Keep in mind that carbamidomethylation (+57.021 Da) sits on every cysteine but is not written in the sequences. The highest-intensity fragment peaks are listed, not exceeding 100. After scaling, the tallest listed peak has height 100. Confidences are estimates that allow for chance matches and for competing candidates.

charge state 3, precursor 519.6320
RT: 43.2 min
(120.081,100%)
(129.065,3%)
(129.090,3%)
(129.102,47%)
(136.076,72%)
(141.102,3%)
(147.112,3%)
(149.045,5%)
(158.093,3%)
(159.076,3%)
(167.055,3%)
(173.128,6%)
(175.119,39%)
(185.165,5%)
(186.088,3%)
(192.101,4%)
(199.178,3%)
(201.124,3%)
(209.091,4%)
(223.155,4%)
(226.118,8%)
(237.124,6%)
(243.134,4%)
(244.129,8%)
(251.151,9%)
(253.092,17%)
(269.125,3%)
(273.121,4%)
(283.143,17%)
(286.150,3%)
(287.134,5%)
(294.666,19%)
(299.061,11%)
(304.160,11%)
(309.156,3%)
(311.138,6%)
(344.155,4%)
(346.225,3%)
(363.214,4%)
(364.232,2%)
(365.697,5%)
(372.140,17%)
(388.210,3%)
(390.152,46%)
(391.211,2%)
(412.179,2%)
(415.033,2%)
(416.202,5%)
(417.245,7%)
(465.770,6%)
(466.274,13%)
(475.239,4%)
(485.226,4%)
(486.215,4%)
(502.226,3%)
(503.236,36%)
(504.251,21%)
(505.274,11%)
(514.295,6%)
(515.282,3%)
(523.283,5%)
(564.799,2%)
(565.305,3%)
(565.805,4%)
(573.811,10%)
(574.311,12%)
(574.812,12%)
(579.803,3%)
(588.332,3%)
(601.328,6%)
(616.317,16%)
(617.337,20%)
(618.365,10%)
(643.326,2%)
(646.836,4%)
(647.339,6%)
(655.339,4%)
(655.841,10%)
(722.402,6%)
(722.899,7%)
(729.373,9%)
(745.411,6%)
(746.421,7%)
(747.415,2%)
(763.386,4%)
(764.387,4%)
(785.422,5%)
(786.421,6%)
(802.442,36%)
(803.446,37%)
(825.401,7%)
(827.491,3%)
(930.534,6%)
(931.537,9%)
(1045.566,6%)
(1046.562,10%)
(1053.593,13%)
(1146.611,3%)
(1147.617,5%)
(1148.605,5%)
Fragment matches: y1 +R (175.119), y2 +E (304.160), y3 +I (417.245), y4 +P (514.295), y5 +S (601.328), y7 +LL (827.491), y9 +PE (1053.593), y13²⁺ (722.402), b7²⁺ (365.697), y1-NH3 (158.093), y2-H2O (286.150), y2-NH3 (287.134), b12-H2O²⁺ (618.365), y13²⁺ 13C (722.899)
Likeliest peptide: IPVGHPELLSPIER
Confidence: 0.90
Modifications: none
Formula: C71H117N19O20
Calculated monoisotopic mass: 1555.8722 Da
Backbone bonds with an ion: 8 of 13
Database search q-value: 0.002
Measured neutral mass: 1555.874 Da
Likely interfering peptide: DHHLIFYTDKGQLSIER (4+), giving b2 (253.092), b3 (390.152), b4 (503.236), b5 (616.317), b6 (763.386), y7 (802.442), y8 (930.534), y9 (1045.566), y10 (1146.611)

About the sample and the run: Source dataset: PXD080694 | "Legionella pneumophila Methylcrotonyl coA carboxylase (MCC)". Species listed for the study: Legionella pneumophila subsp. pneumophila and Legionella pneumophila subsp. pneumophila str. Philadelphia 1. Endogenous methylcrotonyl-CoA carboxylase from Legionella pneumophila was purified by affinity chromatography and resolved by SDS-PAGE. Excised gel bands were analysed by mass spectrometry to confirm the protein components identified in the cryo-EM structure. For digestion, trypsin was used. Instrument | Orbitrap Exploris 240.